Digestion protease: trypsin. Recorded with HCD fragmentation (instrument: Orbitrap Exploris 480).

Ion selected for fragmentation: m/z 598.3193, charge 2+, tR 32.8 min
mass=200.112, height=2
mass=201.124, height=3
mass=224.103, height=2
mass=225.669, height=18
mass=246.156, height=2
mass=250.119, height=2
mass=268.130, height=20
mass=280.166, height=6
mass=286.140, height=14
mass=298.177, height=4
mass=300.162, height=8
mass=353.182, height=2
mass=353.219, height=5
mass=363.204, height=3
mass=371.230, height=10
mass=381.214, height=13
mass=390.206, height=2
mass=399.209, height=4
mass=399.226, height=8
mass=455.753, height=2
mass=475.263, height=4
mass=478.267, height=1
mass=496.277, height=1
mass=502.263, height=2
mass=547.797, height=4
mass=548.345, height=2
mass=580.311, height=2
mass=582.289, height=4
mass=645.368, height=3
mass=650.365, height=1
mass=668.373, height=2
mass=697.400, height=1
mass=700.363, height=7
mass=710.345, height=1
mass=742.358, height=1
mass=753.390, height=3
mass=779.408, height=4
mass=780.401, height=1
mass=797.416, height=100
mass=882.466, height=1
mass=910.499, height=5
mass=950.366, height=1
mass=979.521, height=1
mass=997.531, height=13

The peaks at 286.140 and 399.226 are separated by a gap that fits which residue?
The gap amounts to 113.086; the matching residue is leucine or isoleucine (L/I) at residue mass 113.084.

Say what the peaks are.
201.12 -> internal SL, 268.13 -> b3-H2O, 280.17 -> internal PSL-H2O, 286.14 -> b3, 298.18 -> internal PSL, 300.16 -> y5++, 371.23 -> a4, 381.21 -> b4-H2O, 390.21 -> y7-H2O++, 399.21 -> y7++, 399.23 -> b4, 455.75 -> y8++, 478.27 -> b5-H2O, 496.28 -> b5, 502.26 -> y4, 547.80 -> y10++, 582.29 -> y5-NH3, 650.37 -> internal PTPPTR, 700.36 -> y6, 779.41 -> y7-H2O, 797.42 -> y7, 910.50 -> y8, 979.52 -> y9-H2O, 997.53 -> y9

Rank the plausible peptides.
TPSLPTPPTRE, probability 99%

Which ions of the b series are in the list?
b3, b4 and b5.

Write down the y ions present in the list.
y4, y5, y6, y7, y8, y9 and y10.

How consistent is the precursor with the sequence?
The expected m/z is 598.3195, making the error -0.3 ppm.